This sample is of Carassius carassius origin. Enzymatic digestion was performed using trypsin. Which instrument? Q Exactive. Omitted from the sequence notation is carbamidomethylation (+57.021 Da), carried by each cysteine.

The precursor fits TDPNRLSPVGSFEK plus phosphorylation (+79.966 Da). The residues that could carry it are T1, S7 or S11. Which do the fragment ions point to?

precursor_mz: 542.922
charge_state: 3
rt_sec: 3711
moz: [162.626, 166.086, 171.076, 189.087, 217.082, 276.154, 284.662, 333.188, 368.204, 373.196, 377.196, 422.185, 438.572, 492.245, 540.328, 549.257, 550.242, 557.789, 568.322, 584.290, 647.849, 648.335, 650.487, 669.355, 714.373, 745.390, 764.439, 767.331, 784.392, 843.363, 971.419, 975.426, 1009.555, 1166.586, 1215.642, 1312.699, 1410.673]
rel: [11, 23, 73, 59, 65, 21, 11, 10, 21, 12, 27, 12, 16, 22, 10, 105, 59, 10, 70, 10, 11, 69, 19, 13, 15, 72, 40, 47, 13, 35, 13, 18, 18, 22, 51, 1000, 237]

The fragment evidence, y7 2+ at 422.185, b7 at 784.392 and y7 at 843.363, agrees with S11 but not with S7. Looking at b2 at 217.082, y7 at 843.363 and y12 at 1410.673, the match is with S11, not with T1. The position is S11, as in TDPNRLSPVGS[Phospho]FEK.

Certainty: 99%
Fragment assignments:
a2	189.09
b2	217.08
y2	276.15
internal PNR	368.20
y7-H3PO4 2+	373.20
y7 2+	422.19
y4-H3PO4	492.25
internal PNRLS	568.32
y6-H3PO4	648.34
y13-H3PO4 2+	714.37
y7-H3PO4	745.39
b7	784.39
y7	843.36
y11-H3PO4	1215.64
y12-H3PO4	1312.70
y12	1410.67